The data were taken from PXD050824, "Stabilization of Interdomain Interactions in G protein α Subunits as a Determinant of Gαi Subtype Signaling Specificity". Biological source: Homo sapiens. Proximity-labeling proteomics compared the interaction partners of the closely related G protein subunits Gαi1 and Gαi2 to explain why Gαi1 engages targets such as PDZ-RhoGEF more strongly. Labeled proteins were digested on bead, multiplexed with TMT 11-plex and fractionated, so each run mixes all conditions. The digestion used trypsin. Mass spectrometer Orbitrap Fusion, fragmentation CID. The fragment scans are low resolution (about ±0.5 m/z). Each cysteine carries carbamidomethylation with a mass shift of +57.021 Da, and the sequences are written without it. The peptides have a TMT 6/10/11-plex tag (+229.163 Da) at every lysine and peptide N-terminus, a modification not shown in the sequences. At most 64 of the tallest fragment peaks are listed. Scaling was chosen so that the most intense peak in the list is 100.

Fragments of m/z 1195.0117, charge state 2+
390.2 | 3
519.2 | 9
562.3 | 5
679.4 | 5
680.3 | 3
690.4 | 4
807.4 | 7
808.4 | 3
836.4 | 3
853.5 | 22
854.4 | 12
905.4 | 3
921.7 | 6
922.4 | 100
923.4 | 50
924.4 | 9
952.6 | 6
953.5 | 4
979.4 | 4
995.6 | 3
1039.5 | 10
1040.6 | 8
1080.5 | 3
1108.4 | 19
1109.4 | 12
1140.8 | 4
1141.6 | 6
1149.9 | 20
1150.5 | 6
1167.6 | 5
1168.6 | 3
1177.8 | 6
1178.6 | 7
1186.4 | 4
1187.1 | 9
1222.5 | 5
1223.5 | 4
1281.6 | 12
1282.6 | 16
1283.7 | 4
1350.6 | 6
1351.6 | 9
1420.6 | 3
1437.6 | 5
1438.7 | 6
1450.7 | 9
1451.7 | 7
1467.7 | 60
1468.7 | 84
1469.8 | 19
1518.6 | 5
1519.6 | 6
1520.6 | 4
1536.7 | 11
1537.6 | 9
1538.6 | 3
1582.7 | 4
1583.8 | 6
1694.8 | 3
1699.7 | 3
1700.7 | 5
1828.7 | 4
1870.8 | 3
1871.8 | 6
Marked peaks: 922.4 (b5) | 1467.7 (y12) | 923.4 (b5+i) | 853.5 (y6) | 1108.4 (b7) | 1109.4 (b7+i) | 1281.6 (y10) | 854.4 (y6+i) | 1536.7 (b11) | 1039.5 (y8) | 1537.6 (b11+i) | 519.2 (b2) | 1450.7 (y12-NH3) | 807.4 (b4) | 1451.7 (y12-NH3+i) | 1519.6 (b11-NH3) | 1150.5 (y9-NH3) | 1350.6 (b9) | 1438.7 (b10+i) | 952.6 (y7) | 1437.6 (b10) | 1222.5 (b8) | 679.4 (b3) | 1167.6 (y9) | 562.3 (y4) | 1518.6 (b11-H2O) | 1582.7 (y13) | 690.4 (y5) | 1520.6 (b11-NH3+i) | 979.4 (b6) | 953.5 (y7+i) | 1223.5 (b8+i) | 808.4 (b4+i) | 1168.6 (y9+i) | 905.4 (b5-NH3) | 836.4 (y6-NH3) | 1870.8 (y15) | 390.2 (b1) | 1420.6 (b10-NH3) | 1080.5 (a7) | 1699.7 (b12)
Putative peptide: CECQDGENQSVYQNLCR
Posterior probability: 99%
Modifications: only the fixed ones
Calculated monoisotopic mass: 2388.0096 Da
Share of listed intensity explained: 65%
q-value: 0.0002
Organism: Homo sapiens
Observed mass: 2388.009 Da
Order not fixed by the main ion series: N14-R17